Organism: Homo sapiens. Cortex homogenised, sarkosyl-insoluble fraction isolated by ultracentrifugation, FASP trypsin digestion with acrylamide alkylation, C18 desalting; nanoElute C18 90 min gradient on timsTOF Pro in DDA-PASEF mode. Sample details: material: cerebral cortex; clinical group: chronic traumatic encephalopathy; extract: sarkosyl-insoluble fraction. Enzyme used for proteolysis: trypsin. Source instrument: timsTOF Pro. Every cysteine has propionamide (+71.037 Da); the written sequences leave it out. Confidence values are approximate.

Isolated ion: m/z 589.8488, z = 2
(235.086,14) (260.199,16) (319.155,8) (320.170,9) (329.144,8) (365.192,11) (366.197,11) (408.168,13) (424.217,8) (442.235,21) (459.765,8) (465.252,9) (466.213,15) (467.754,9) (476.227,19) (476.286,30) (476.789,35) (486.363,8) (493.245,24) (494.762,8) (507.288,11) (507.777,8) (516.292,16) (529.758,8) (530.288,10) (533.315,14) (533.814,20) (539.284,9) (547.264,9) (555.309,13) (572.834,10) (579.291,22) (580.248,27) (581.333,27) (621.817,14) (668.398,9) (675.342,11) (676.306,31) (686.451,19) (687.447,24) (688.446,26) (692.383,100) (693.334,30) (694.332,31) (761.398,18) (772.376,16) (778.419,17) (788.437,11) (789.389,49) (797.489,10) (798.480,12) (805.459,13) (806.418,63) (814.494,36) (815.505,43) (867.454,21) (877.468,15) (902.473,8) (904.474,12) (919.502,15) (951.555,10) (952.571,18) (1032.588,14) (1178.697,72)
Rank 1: LNHQAELLLK, 99%
Modifications: none
Chemical formula: C53H91N15O15
Theoretical neutral mass: 1177.6819 Da
Precursor mass error: +1.0 ppm
Share of listed intensity explained: 46%
Backbone bonds with an ion: 8 of 9
Protein match: Dystonin (DST, Q03001)
Protein positions: 6327-6336
Organism: Homo sapiens
Fragment assignments:
| m/z | ion |
|---|---|
| 260.20 | y2 |
| 486.36 | y4 |
| 686.45 | y6 |
| 814.49 | y7 |
| 951.56 | y8 |
| 476.29 | y8^2+ |
| 533.32 | y9^2+ |
| 365.19 | b3 |
| 493.25 | b4 |
| 693.33 | b6 |
| 806.42 | b7 |
| 919.50 | b8 |
| 1032.59 | b9 |
| 797.49 | y7-NH3 |
| 476.23 | b4-NH3 |
| 547.26 | b5-NH3 |
| 676.31 | b6-NH3 |
| 789.39 | b7-NH3 |
| 902.47 | b8-NH3 |
| 778.42 | a7 |
| 581.33 | p-NH3^2+ |
| 1178.70 | p |
| 329.14 | int QAE |
| 476.79 | y8^2+ isotope |